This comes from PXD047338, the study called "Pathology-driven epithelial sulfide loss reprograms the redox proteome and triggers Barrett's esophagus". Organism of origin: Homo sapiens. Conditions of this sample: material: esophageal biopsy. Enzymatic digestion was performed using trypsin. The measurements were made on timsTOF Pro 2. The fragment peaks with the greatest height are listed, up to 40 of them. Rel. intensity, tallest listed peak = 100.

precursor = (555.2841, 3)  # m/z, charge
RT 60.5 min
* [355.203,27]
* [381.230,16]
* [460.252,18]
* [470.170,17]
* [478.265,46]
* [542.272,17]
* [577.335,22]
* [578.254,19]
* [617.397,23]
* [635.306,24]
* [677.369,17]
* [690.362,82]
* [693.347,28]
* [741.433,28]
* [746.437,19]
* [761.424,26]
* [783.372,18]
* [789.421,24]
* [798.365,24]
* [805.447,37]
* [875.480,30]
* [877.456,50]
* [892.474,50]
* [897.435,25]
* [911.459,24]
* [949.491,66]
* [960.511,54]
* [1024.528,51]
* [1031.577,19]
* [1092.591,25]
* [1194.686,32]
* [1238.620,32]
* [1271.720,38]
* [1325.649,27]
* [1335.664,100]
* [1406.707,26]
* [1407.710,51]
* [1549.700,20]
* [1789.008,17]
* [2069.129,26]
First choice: TGVAPDVFAENM[Oxidation]KLR (confidence 90%)
Mods: oxidation on M12; Elemental formula: C72H118N20O23S; Monoisotopic mass: 1662.8399 Da; Mass error: -5.7 ppm; Intensity explained: 21%; Cleavages seen: 6 of 14; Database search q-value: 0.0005; Protein match: Hydroxymethylglutaryl-CoA synthase, cytoplasmic (HMGCS1, Q01581); Location: 416-430; Protein's organism: Homo sapiens
Peak labels: 677.369 -> y5 | 877.456 -> y7 +AE | 1024.528 -> y8 +F | 1238.620 -> y10 +DV | 1335.664 -> y11 +P | 1406.707 -> y12 +A
Another precursor seems to contribute: RTDIFGVEETAIGKK, charge 3, m/z 555.30; its peaks: 617.397 -> y6 | 746.437 -> y7 | 789.421 -> b7 | 875.480 -> y8 | 1031.577 -> y10